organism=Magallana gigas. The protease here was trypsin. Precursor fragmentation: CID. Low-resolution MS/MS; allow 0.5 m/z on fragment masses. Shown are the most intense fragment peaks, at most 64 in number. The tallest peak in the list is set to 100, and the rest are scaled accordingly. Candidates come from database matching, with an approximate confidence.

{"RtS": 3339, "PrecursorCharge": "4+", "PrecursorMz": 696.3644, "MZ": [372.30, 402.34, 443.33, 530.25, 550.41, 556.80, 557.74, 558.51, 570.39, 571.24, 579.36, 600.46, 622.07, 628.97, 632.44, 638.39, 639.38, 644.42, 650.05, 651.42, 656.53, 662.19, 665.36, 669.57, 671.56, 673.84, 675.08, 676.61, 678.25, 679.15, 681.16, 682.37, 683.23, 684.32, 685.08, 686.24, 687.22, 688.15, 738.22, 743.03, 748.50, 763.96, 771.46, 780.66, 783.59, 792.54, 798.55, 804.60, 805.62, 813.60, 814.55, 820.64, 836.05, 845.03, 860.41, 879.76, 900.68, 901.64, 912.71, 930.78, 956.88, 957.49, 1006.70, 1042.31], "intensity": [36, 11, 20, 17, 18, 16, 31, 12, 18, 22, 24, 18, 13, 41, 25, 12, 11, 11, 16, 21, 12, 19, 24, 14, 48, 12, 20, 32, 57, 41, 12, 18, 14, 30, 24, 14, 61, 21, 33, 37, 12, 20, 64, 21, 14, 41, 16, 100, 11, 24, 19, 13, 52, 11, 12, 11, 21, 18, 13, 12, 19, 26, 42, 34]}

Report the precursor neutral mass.
The expression (m/z − 1.00728) × 4 evaluates to 2781.428 Da.

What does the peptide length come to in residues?
A total of 27 residues.

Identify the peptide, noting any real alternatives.
1) GLATDNKEQTVVVEVSQNVAEQAPAGK (prob. 99%)

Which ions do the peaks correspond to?
372.30 y4; 443.33 y5; 571.24 y6; 579.36 b11 2+; 628.97 b12 2+; 650.05 y13 2+; 678.25 b13 2+; 682.37 b7-H2O or y7-H2O; 743.03 b14 2+; 763.96 y15 2+; 771.46 y8; 792.54 b15 2+; 813.60 y16 2+; 836.05 b16 2+; 957.49 b9; 1006.70 b19 2+; 1042.31 y20 2+ or b20 2+

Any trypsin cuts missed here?
1, C-terminal to K7.